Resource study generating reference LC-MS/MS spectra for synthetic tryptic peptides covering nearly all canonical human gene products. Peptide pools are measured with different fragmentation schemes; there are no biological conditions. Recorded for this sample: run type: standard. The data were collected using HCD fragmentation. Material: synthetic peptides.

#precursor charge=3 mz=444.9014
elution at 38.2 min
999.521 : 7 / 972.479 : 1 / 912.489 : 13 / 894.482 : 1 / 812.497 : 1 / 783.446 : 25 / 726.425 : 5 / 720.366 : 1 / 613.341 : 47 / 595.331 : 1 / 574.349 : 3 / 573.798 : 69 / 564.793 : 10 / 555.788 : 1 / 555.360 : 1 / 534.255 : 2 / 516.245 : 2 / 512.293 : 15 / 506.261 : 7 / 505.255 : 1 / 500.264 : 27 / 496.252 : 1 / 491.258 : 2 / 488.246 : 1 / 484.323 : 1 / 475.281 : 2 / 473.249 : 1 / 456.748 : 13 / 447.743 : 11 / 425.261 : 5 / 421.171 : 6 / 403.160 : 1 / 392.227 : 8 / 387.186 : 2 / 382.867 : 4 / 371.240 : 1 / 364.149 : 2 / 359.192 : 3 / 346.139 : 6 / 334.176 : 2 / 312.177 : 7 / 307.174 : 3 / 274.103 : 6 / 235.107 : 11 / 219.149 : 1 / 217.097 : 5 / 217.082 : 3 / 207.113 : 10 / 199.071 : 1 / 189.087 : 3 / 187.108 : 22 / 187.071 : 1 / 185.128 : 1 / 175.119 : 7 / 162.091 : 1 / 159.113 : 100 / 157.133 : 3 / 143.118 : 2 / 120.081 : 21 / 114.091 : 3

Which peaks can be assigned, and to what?
159.113 = a2, 573.798 = y10++, 613.341 = y5, 500.264 = y9++, 783.446 = y7, 187.108 = b2, 120.081 = immonium F, 512.293 = y4, 912.489 = y8, 456.748 = y8++, 447.743 = y8-H2O++, 235.107 = FS internal, 564.793 = y10-H2O++, 207.113 = FS-CO internal, 392.227 = y7++, 999.521 = y9, 175.119 = y1, 312.177 = y2, 421.171 = FSEG internal, 346.139 = FSE-H2O internal, 274.103 = SEG internal, 726.425 = y6, 217.097 = FS-H2O internal, 425.261 = y3, 382.867 = y10+++, 217.082 = SE internal, 307.174 = y5++, 189.087 = TS internal, 359.192 = GITS internal, 491.258 = y9-H2O++, 387.186 = SEGI internal, 364.149 = FSE internal, 334.176 = b3, 199.071 = SE-H2O internal, 894.482 = y8-H2O, 595.331 = y5-H2O, 187.071 = EG internal

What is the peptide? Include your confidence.
SVFSEGITSLHR
Posterior probability: 99%